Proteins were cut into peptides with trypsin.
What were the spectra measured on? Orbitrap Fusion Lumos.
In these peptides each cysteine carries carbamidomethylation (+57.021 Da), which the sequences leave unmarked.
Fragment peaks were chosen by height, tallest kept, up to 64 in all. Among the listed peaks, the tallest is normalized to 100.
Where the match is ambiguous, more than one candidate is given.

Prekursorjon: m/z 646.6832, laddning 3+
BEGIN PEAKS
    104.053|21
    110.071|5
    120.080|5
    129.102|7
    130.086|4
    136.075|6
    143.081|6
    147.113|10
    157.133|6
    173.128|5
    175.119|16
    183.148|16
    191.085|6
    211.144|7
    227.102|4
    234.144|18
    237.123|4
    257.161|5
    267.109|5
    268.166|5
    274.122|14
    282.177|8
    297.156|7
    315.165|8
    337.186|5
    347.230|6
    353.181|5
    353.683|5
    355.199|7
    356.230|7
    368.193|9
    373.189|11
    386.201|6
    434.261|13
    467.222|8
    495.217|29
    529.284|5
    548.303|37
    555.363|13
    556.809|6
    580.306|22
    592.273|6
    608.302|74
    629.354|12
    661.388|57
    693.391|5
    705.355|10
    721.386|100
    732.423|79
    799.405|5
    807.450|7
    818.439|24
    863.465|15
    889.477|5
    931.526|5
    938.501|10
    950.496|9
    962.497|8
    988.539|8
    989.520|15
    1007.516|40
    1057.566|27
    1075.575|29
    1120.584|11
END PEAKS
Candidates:
  LDEHIIPLGSMAINSISK (99%)
Modified residues: none
Monoisotopic mass: 1937.0292 Da
Precursor error: -0.7 ppm
Explained peaks:
BEGIN PEAKS
    104.053|21 (immonium M)
    110.071|5 (immonium H)
    120.080|5 (n/a)
    129.102|7 (y1-H2O+)
    130.086|4 (y1-NH3+)
    136.075|6 (n/a)
    143.081|6 (n/a)
    147.113|10 (y1+)
    157.133|6 (n/a)
    173.128|5 (n/a)
    175.119|16 (n/a)
    183.148|16 (internal IP-CO)
    191.085|6 (n/a)
    211.144|7 (internal IP)
    227.102|4 (n/a)
    234.144|18 (y2+)
    237.123|4 (n/a)
    257.161|5 (n/a)
    267.109|5 (internal EH)
    268.166|5 (internal PLG)
    274.122|14 (n/a)
    282.177|8 (n/a)
    297.156|7 (internal INS-H2O)
    315.165|8 (internal INS)
    337.186|5 (n/a)
    347.230|6 (y3+)
    353.181|5 (n/a)
    353.683|5 (n/a)
    355.199|7 (internal PLGS)
    356.230|7 (n/a)
    368.193|9 (n/a)
    373.189|11 (n/a)
    386.201|6 (internal AINS)
    434.261|13 (y4+)
    467.222|8 (a4+)
    495.217|29 (b4+)
    529.284|5 (b10-H2O++)
    548.303|37 (y5+)
    555.363|13 (n/a)
    556.809|6 (n/a)
    580.306|22 (a5+)
    592.273|6 (n/a)
    608.302|74 (b5+)
    629.354|12 (n/a)
    661.388|57 (y6+)
    693.391|5 (a6+)
    705.355|10 (n/a)
    721.386|100 (b6+)
    732.423|79 (y7+)
    799.405|5 (n/a)
    807.450|7 (n/a)
    818.439|24 (b7+)
    863.465|15 (y8+)
    889.477|5 (n/a)
    931.526|5 (b8+)
    938.501|10 (n/a)
    950.496|9 (y9+)
    962.497|8 (n/a)
    988.539|8 (b9+)
    989.520|15 (n/a)
    1007.516|40 (y10+)
    1057.566|27 (b10-H2O+)
    1075.575|29 (b10+)
    1120.584|11 (n/a)
END PEAKS